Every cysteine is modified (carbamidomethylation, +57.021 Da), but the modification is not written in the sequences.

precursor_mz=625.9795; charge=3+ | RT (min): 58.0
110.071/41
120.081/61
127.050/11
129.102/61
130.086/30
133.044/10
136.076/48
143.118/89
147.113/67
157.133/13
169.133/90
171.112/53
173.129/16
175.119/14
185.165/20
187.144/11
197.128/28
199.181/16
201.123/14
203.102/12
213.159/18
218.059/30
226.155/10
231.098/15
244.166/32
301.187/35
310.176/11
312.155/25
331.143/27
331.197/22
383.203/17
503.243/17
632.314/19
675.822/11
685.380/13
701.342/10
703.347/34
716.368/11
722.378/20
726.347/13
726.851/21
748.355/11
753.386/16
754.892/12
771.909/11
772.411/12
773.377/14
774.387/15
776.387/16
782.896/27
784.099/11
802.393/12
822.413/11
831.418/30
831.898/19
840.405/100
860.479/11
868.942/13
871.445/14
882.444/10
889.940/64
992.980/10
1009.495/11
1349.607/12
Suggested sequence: PVDLTYRYDHLGDSPK
How sure: 99%
Modified residues: none
Theoretical neutral mass: 1874.9163 Da
Precursor mass error: +0.2 ppm
Share of listed intensity explained: 58%
Species: Mus musculus
Peptide ends: one end was not made by the enzyme
Fragment matches: 147.113 -> y1 +K; 244.166 -> y2 +P; 331.197 -> y3 +S; 503.243 -> y5 +GD; 753.386 -> y7 +HL; 675.822 -> y11++; 726.347 -> y12++ +T; 782.896 -> y13++ +L; 840.405 -> y14++ +D; 889.940 -> y15++ +V; 197.128 -> b2 +PV; 312.155 -> b3 +D; 773.377 -> b13++; 129.102 -> y1-H2O; 130.086 -> y1-NH3; 226.155 -> y2-H2O; 774.387 -> y13-NH3++; 831.898 -> y14-NH3++; 169.133 -> a2; 143.118 -> int(LG-CO); 171.112 -> int(LG); 110.071 -> imm. H; 136.076 -> imm. Y; 726.851 -> y12++ M+1

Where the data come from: Species listed for the study: Homo sapiens and Mus musculus. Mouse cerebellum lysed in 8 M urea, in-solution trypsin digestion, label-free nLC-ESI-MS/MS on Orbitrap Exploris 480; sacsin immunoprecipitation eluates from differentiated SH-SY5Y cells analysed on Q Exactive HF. Recorded for this sample: strain: C57BL/6; material: cerebellum; genotype: wild type; extract: whole tissue lysate (8 M urea); method: Orbitrap Exploris 480. Enzymatic digestion was performed using trypsin. Peptide fragmentation: HCD.